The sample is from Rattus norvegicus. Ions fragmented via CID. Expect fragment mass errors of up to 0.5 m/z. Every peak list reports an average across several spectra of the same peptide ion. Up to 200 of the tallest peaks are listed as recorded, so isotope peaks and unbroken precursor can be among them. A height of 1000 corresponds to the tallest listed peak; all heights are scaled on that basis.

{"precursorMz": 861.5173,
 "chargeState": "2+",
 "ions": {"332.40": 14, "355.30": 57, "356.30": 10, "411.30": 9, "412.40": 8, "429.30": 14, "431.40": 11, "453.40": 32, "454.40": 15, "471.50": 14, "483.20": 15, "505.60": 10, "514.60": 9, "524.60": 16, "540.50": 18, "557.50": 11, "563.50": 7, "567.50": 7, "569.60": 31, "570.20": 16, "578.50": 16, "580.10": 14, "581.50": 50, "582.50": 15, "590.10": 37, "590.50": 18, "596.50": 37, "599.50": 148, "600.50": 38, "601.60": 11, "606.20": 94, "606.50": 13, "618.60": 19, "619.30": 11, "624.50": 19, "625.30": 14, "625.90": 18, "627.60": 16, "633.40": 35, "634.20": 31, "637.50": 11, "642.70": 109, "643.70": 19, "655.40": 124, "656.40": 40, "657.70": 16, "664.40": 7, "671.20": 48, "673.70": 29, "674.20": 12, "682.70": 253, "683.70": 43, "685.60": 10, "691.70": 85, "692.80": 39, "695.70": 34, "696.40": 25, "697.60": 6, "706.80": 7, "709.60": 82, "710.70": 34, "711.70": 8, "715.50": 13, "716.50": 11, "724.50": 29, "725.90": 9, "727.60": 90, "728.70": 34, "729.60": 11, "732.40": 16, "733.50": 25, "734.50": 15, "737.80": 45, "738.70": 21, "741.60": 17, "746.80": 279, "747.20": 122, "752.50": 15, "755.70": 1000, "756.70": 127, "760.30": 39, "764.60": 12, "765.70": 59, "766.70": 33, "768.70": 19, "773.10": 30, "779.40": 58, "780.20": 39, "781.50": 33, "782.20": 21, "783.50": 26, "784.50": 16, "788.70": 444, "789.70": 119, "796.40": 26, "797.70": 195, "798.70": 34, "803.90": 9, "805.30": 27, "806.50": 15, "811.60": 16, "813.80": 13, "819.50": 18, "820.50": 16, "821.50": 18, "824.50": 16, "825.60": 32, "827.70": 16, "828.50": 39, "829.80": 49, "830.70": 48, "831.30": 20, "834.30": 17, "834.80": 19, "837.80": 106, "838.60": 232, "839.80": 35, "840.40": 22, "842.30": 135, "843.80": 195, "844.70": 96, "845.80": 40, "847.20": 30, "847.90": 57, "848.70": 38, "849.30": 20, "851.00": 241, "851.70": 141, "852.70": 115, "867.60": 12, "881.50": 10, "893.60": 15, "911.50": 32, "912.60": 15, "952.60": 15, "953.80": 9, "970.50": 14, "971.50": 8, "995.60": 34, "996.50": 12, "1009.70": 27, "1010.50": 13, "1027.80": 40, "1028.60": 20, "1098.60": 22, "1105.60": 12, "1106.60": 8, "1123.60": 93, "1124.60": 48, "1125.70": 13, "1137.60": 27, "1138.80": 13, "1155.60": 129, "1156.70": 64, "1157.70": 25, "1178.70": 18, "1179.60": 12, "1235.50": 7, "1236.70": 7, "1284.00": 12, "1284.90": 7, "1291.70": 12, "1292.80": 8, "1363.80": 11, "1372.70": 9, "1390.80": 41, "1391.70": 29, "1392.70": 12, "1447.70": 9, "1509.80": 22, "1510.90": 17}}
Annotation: 599.50 y6; 727.60 y7 +K; 1027.80 y10 +GDK; 1098.60 y11 +A; 1155.60 y12 +G; 642.70 y13(2+) +K; 1509.80 y15 +PE; 755.70 y15(2+); 995.60 b10; 1123.60 b11 +K; 1390.80 b14 +PAV; 788.70 b16(2+) +GK; 581.50 y6-H2O; 709.60 y7-H2O; 838.60 y8-NH3; 1009.70 y10-H2O; 606.20 b6-H2O; 596.50 a6; 582.50 y6-H2O+i; 600.50 y6+i; 710.70 y7-H2O+i; 728.70 y7+i; 996.50 b10+i; 1124.60 b11+i; 1156.70 y12+i; 1391.70 b14+i; 1510.90 y15+i
Likeliest peptide: IVPEKGAGDKKPAVGKK
Certainty: 99%
Not ruled out: none in contention
PTMs: none
Theoretical neutral mass: 1721.0200 Da
Backbone bonds with an ion: 9 of 16
Protein: Large ribosomal subunit protein uL4 (Rpl4, P50878)
Protein positions: 368-384
Taxon: Rattus norvegicus
Order not shown by the fragments: I1-V2, P3-E4, G8-K10, P12-V14, G15-K16